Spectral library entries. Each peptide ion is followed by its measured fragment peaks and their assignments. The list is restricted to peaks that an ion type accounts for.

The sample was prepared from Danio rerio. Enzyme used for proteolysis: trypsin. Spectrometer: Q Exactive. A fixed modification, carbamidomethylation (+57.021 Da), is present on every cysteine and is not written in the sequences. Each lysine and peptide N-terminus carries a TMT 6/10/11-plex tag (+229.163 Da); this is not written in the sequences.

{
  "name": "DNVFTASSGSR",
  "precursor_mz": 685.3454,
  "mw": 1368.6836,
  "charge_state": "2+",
  "mz_array": [120.081,175.119,230.171,345.197,459.241,558.309,705.379,812.389,1025.503],
  "intensity_array": [26.2,64.7,100.0,75.6,34.1,65.2,25.7,35.8,82.8],
  "label": ["imm F","y1","cleaved tag","b1","b2","b3","b4","y8","y10"]
}
Estimated confidence: confident

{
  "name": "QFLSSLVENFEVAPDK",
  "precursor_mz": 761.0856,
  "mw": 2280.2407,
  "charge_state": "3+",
  "mz_array": [120.081,230.171,376.276,505.300,588.357,618.381,659.392,705.412,774.435,792.445,905.528,1004.596,1133.636],
  "intensity_array": [43.2,42.2,70.9,37.6,100.0,13.1,58.9,12.9,43.0,47.1,50.5,36.8,14.5],
  "label": ["imm F","cleaved tag","y1","b2","y3","b3","y4","b4","b5-H2O","b5","b6","b7","b8"]
}
Estimated confidence: confident